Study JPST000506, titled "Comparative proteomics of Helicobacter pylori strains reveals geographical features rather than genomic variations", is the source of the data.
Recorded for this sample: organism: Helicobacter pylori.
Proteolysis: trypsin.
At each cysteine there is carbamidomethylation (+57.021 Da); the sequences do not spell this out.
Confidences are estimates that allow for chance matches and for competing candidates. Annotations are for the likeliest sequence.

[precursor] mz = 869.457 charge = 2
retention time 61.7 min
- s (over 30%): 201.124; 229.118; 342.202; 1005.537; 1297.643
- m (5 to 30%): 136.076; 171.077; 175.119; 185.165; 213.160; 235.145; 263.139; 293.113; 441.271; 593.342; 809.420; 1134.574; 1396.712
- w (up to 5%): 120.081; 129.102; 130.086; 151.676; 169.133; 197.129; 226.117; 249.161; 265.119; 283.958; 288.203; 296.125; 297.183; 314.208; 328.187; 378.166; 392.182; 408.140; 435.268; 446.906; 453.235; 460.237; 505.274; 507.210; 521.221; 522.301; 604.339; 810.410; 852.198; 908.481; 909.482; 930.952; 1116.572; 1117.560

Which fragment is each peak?
y1	175.119
y2	288.203
y3	435.268
y4	522.301
y5	593.342
y7	809.420
y8	908.481
y9	1005.537
y10	1134.574
y11	1297.643
y12	1396.712
b2	229.118
b3	342.202
b4	441.271
b5	604.339
y4-NH3	505.274
y10-H2O	1116.572
y10-NH3	1117.560
a2	201.124
a3	314.208
PV-CO internal	169.133
IV-CO internal	185.165
PV internal	197.129
IV internal	213.160
VY-CO internal	235.145
VY internal	263.139
YE-CO internal	265.119
YE internal	293.113
VYE internal	392.182
Imm-F	120.081
Imm-Y	136.076
y7 13C	810.410
y8 13C	909.482

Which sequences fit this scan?
DLIVYEPVSEASFLR (firm)

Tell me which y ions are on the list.
y1, y2, y3, y4, y5, y7, y8, y9, y10, y11 and y12.

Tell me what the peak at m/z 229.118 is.
The signal at m/z 229.118 corresponds to b2, namely the first 2 residues (DL), charge 1+.

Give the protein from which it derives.
DUF386 family protein (HGK51_02125, A0ABD7CCD8, Helicobacter pylori), residues 116 to 130 (shared; other genes: 28).